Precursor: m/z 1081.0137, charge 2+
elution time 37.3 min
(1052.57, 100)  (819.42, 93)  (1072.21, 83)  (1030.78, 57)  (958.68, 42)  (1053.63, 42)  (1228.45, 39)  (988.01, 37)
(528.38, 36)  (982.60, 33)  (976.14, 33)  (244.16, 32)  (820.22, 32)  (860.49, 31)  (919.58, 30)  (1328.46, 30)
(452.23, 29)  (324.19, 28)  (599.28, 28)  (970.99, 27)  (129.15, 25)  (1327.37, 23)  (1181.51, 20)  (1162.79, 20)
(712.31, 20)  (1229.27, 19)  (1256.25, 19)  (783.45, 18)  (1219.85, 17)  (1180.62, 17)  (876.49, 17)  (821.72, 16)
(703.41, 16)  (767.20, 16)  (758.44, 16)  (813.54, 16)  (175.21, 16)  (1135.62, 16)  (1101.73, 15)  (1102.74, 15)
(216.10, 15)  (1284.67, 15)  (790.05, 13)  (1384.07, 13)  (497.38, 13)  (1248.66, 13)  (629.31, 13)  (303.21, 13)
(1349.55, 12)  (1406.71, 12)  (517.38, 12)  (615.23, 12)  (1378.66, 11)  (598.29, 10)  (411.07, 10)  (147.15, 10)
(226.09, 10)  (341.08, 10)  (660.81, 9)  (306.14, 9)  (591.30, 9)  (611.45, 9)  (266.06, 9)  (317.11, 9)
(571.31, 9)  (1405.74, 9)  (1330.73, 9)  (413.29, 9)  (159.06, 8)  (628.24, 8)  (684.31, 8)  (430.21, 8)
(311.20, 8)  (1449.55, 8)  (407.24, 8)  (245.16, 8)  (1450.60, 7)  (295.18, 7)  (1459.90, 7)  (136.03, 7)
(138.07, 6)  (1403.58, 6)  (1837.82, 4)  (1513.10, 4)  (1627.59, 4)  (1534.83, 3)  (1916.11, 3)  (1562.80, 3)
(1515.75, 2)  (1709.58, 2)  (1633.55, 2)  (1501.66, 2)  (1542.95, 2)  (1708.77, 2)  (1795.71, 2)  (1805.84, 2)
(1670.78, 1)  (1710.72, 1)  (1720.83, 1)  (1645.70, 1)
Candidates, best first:
1. SVHQFLAMCDRDETPQGVK, 0.99
Modified residues: none
Calculated monoisotopic mass: 2160.0092 Da
Mass error: +1.7 ppm
Share of listed intensity explained: 31%
Cleavages seen: 12 of 18
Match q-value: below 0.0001
Assigned peaks: 129.15 = y1-H2O; 147.15 = y1; 159.06 = a2; 303.21 = y3; 306.14 = b3-H2O; 324.19 = b3; 413.29 = y4-H2O; 452.23 = b4; 528.38 = y5; 571.31 = a5; 599.28 = b5; 611.45 = y6-H2O; 629.31 = y6; 684.31 = a6; 712.31 = b6; 758.44 = y7; 783.45 = b7; 919.58 = y16 2+; 958.68 = b17 2+; 988.01 = y17 2+; 1072.21 = prec-H2O 2+; 1378.66 = y12; 1403.58 = b12; 1449.55 = y13; 1450.60 = y13 M+1; 1515.75 = b13-NH3; 1562.80 = y14; 1837.82 = y16

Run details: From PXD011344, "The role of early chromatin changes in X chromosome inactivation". Derived from Mus musculus. The sample: strain: TX1072 female embryonic stem cell line or derived clone; material: embryonic stem cell nuclear extract; extract: anti-FLAG immunoprecipitation, on-bead digest. The enzyme used for digestion was trypsin. MS2 spectra: HCD, acquired on Orbitrap Fusion. Fragment m/z values are accurate only to about 0.5.